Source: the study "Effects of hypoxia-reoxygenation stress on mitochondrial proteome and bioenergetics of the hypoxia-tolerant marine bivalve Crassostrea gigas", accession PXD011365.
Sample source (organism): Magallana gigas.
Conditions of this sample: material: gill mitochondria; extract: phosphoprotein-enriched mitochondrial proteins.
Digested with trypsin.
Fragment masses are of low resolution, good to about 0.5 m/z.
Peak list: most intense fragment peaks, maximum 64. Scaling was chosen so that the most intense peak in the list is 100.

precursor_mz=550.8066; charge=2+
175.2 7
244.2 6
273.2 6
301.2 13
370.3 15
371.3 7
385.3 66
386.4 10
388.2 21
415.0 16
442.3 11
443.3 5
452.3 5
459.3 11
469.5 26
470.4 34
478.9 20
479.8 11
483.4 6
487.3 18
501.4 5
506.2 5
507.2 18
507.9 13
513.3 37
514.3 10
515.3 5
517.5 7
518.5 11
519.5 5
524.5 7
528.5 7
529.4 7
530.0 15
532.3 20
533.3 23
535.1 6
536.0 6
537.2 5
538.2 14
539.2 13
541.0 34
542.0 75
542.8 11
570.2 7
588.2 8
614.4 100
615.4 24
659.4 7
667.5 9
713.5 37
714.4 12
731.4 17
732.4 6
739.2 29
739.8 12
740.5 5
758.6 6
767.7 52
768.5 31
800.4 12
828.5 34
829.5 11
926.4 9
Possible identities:
- SGQDVTKPIR, firm, 99%
Modified residues: none | Chemical formula: C46H81N15O16 | Error: +0.1 ppm | Explained intensity: 49% | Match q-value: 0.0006 | Measured neutral mass: 1099.599 Da
Annotation: {"y(5)+": 614.4, "parent-H2O++": 542.0, "y(3)+": 385.3, "y(6)+": 713.5, "y(4)+": 513.3, "y(7)+": 828.5, "y(5)+ isotope": 615.4, "b(4)+": 388.2, "y(8)++": 478.9, "b(5)+": 487.3, "y(9)++": 507.2, "y(7)++": 415.0, "y(6)+ isotope": 714.4, "y(7)+ isotope": 829.5, "y(4)+ isotope": 514.3, "y(3)+ isotope": 386.4, "b(9)+": 926.4, "b(6)+": 588.2, "b(6)-H2O+": 570.2, "y(1)+": 175.2, "b(3)+": 273.2}